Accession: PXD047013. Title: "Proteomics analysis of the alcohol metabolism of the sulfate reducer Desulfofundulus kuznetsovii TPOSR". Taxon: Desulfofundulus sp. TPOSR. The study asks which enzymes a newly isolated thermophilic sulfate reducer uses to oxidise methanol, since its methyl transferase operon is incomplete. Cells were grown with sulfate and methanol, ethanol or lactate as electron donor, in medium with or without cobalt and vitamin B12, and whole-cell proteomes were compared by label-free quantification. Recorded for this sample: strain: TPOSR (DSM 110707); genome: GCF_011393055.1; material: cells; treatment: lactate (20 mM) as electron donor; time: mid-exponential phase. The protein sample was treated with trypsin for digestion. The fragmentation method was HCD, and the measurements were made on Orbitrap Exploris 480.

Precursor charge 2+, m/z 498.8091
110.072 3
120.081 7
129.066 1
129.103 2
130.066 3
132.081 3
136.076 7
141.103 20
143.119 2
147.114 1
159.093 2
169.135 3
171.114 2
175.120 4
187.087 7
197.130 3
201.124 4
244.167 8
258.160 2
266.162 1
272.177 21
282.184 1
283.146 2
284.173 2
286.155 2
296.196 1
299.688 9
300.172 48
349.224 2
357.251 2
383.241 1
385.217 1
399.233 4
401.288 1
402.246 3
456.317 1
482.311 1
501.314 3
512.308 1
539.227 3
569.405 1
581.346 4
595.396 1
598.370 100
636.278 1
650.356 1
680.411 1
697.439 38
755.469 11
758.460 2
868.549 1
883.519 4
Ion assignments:
- 129.066: b_2
- 129.103: y_1-H2O
- 147.114: y_1
- 244.167: y_2
- 357.251: y_3
- 456.317: y_4
- 569.405: y_5
- 755.469: y_7
- 868.549: y_8
First choice: AGLGEIVLPK - probable, 90%
PTMs: none
Elemental formula: C46H81N11O13
Bonds covered: 7 of 9
Source protein: Aspartate ammonia-lyase (SAMN02745219_01262, A0A1M6ENG9)
Precursor neutral mass: 995.604 Da